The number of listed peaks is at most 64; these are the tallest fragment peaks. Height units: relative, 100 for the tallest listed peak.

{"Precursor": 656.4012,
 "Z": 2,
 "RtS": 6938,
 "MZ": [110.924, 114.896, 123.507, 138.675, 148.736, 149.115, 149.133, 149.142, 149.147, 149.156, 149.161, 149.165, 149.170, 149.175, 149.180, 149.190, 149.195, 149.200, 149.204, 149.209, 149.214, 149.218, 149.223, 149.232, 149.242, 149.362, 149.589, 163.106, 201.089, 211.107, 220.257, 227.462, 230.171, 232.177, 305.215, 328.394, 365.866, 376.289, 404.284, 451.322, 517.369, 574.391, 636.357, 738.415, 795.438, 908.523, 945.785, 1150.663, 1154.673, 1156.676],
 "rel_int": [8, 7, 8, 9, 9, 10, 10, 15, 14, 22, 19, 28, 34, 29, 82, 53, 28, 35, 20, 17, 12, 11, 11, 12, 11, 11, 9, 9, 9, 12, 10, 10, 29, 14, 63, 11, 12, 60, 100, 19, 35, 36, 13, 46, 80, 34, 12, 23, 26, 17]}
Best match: (tmtpro)-VLGPSCK(tmtpro) 0.80
Matched peaks: 451.322 = y1, 738.415 = y4, 795.438 = y5, 908.523 = y6, 404.284 = b1, 517.369 = b2, 574.391 = b3, 376.289 = a1, 305.215 = cleaved tag

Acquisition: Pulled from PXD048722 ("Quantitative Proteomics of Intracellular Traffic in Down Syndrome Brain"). Organism of origin: Mus musculus. Sample conditions: strain: Ts65Dn x B6C3F1 offspring; material: cerebral cortex synaptic fraction; extract: Triton-insoluble synaptic fraction. Cleaved with trypsin. Instrument used: Orbitrap Fusion.